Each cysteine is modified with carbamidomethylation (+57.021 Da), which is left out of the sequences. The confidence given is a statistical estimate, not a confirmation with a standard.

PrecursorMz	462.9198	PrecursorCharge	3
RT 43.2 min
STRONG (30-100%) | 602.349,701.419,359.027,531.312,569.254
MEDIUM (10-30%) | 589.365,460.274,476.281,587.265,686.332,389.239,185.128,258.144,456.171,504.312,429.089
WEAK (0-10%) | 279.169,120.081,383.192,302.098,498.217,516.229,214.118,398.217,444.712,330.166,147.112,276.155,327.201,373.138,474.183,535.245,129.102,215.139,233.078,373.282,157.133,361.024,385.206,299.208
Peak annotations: 129.102 is y1-H2O; 147.112 is y1; 157.133 is int. AL-CO; 185.128 is int. AL; 214.118 is int. AAA; 215.139 is b2; 258.144 is y2-H2O; 276.155 is y2; 302.098 is int. DAD; 327.201 is int. AAAL; 330.166 is b3; 383.192 is b4-H2O; 385.206 is int. DAVV; 389.239 is y3; 460.274 is y4; 498.217 is b5-H2O; 516.229 is b5; 531.312 is y5; 569.254 is b6-H2O; 587.265 is b6; 602.349 is y6; 686.332 is b7; 701.419 is y7
Proposed peptides: {"TLDADAVVAAALEK": "firm"}
Molecular formula: C60H103N15O22 | Precursor mass error: -1.9 ppm | Matched intensity: 68% | Bond coverage: 11 of 13 | From protein: Glycine cleavage system P-protein N-terminal domain-containing protein (PPAR00522_LOCUS19934, A0A7S0VS26)

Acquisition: Sample source (organism): Polytomella sp. SAG 198.80. The study asks which metabolic pathways let the non-photosynthetic green alga Polytomella sp. assimilate butyrate, a volatile fatty acid found in dark fermentation effluents. Cells were grown on acetate or butyrate at 1 gC/L, sampled in exponential phase and compared by label-free quantitative proteomics, with three biological replicates per carbon source. Conditions of this sample: strain: SAG 198.80; material: cells; medium: HBP medium with butyrate (1 gC/L); time: exponential growth phase. The protease here was trypsin. Tandem mass spectra were obtained on Q Exactive HF.